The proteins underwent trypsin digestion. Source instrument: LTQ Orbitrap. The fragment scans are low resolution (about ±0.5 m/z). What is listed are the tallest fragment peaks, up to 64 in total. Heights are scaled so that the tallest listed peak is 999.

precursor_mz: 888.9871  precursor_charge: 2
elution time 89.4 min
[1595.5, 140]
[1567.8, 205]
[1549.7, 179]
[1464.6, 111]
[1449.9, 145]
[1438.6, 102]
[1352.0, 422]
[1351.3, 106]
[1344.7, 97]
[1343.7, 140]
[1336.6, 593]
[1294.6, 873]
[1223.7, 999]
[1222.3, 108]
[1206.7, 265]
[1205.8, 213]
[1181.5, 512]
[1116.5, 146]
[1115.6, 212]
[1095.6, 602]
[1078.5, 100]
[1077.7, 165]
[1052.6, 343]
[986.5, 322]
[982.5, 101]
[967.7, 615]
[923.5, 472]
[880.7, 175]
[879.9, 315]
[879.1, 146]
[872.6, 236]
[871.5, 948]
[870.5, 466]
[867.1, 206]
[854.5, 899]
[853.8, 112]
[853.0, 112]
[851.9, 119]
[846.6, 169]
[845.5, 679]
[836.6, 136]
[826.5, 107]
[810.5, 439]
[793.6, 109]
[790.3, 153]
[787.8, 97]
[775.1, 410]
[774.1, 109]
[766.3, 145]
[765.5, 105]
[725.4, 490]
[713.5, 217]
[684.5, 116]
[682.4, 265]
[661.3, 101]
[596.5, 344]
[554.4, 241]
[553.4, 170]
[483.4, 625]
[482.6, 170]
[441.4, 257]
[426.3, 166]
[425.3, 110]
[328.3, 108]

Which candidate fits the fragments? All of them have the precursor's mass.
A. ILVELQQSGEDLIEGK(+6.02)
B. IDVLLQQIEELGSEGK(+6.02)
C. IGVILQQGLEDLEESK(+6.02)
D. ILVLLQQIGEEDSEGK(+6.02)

Final answer: B, IDVLLQQIEELGSEGK(+6.02). For the b and y ions, the match counts are 2 for A, 23 for B, 0 for C and 4 for D.

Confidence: confident
Matched peaks: 426.3 y4 | 483.4 y5 +G | 596.5 y6 +L | 725.4 y7 +E | 854.5 y8 +E | 967.7 y9 +I | 1095.6 y10 +Q | 1223.7 y11 +Q | 1336.6 y12 +L | 1449.9 y13 +L | 775.1 y14++ +V | 328.3 b3 +IDV | 441.4 b4 +L | 554.4 b5 +L | 682.4 b6 +Q | 810.5 b7 +Q | 923.5 b8 +I | 1052.6 b9 +E | 1181.5 b10 +E | 1294.6 b11 +L | 1352.0 b12 +G | 1567.8 b14 +SE | 1077.7 y10-H2O | 1205.8 y11-H2O | 1206.7 y11-NH3 | 793.6 b7-NH3 | 879.9 precursor-H2O++ | 1078.5 y10-H2O 13C